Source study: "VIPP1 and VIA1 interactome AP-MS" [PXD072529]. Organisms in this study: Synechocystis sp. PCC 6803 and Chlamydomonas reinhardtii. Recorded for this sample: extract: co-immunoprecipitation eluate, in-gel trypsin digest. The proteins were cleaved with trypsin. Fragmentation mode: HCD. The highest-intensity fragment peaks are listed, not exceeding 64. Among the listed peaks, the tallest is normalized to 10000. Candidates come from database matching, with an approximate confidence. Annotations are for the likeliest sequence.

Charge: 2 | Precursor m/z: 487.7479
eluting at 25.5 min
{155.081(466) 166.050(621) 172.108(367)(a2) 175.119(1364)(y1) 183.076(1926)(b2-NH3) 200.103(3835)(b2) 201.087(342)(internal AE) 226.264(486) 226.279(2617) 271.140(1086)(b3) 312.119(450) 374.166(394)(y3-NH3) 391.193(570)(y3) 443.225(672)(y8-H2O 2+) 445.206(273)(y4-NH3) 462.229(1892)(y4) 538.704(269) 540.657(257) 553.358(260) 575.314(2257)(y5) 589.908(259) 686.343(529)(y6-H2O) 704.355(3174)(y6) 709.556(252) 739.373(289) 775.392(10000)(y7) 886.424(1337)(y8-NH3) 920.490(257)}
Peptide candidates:
1. AQAELASER (99%)
PTMs: none | Calculated monoisotopic mass: 973.4829 Da | Precursor error: -1.7 ppm | Explained intensity: 82% | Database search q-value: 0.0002 | Species: Chlamydomonas reinhardtii | Stretches of unproven order: A1-Q2, S7-E8